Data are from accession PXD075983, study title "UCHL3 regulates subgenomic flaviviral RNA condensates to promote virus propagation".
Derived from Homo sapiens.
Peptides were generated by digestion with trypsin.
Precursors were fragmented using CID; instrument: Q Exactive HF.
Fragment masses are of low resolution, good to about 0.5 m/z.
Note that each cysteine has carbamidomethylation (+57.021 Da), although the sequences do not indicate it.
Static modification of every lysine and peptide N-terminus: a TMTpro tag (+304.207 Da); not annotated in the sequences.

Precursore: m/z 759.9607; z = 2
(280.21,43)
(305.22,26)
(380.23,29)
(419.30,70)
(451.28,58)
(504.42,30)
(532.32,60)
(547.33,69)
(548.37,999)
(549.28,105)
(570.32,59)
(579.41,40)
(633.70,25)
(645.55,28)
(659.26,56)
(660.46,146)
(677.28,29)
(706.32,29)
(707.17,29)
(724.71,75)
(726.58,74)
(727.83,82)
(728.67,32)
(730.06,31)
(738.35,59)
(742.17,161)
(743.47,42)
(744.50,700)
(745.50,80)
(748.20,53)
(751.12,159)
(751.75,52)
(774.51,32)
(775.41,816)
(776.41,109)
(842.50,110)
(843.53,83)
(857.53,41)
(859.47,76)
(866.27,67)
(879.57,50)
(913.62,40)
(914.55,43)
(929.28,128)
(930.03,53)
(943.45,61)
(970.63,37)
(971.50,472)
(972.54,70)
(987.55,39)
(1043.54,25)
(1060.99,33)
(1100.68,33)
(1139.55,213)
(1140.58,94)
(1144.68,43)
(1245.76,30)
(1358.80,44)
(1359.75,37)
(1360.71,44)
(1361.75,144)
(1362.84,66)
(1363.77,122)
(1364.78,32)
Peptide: NLQDPVPK (prob. 99%)
Molecular formula: C56[13C]14H117N13[15N]4O19
Calculated mass: 1517.9063 Da
Mass error: +0.4 ppm
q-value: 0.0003
Protein match: Centromere-associated protein E (CENPE, Q02224)
Location: 2630-2637
Neutral mass: 1517.907 Da
Assignments:
(280.21,43) "?"
(305.22,26) "?"
(380.23,29) "?"
(419.30,70) "b1"
(451.28,58) "y1"
(504.42,30) "a2"
(532.32,60) "b2"
(547.33,69) "?"
(548.37,999) "y2"
(549.28,105) "y2 iso1"
(570.32,59) "?"
(579.41,40) "?"
(633.70,25) "?"
(645.55,28) "?"
(659.26,56) "?"
(660.46,146) "b3"
(677.28,29) "?"
(706.32,29) "?"
(707.17,29) "?"
(724.71,75) "?"
(726.58,74) "?"
(727.83,82) "?"
(728.67,32) "?"
(730.06,31) "?"
(738.35,59) "?"
(742.17,161) "?"
(743.47,42) "?"
(744.50,700) "y4"
(745.50,80) "y4 iso1"
(748.20,53) "?"
(751.12,159) "parent-H2O++"
(751.75,52) "?"
(774.51,32) "?"
(775.41,816) "b4"
(776.41,109) "b4 iso1"
(842.50,110) "y5-NH3"
(843.53,83) "?"
(857.53,41) "?"
(859.47,76) "y5"
(866.27,67) "?"
(879.57,50) "?"
(913.62,40) "?"
(914.55,43) "?"
(929.28,128) "?"
(930.03,53) "?"
(943.45,61) "?"
(970.63,37) "y6-NH3"
(971.50,472) "b6"
(972.54,70) "b6 iso1"
(987.55,39) "y6"
(1043.54,25) "?"
(1060.99,33) "?"
(1100.68,33) "y7"
(1139.55,213) "?"
(1140.58,94) "?"
(1144.68,43) "?"
(1245.76,30) "?"
(1358.80,44) "?"
(1359.75,37) "?"
(1360.71,44) "?"
(1361.75,144) "?"
(1362.84,66) "?"
(1363.77,122) "?"
(1364.78,32) "?"